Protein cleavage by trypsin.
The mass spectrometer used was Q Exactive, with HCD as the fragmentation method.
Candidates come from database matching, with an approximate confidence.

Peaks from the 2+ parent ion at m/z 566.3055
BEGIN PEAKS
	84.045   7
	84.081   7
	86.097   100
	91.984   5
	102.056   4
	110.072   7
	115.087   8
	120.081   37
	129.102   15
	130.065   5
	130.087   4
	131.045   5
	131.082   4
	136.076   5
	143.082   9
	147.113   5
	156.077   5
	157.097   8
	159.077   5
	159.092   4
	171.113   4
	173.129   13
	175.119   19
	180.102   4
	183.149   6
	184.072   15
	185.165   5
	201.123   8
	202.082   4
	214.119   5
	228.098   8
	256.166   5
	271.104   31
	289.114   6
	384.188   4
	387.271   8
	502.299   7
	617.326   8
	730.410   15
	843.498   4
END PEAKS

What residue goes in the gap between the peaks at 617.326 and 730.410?
A difference of 113.084 is observed; it matches leucine or isoleucine (L/I), residue mass 113.084.

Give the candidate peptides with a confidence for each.
1. (+43.01)-SASILDDVLR | strong, 90%

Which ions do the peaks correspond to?
86.097 -> Imm-L/I; 131.045 -> b1; 131.082 -> internal AS-CO; 159.077 -> internal AS; 173.129 -> internal SI-CO; 175.119 -> y1; 184.072 -> b2-H2O; 201.123 -> internal SI; 202.082 -> b2; 271.104 -> b3-H2O; 289.114 -> b3; 384.188 -> b4-H2O; 387.271 -> y3; 502.299 -> y4; 617.326 -> y5; 730.410 -> y6; 843.498 -> y7

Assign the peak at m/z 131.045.
m/z 131.045 is identified as b1, representing the first residue (S), charge 1+.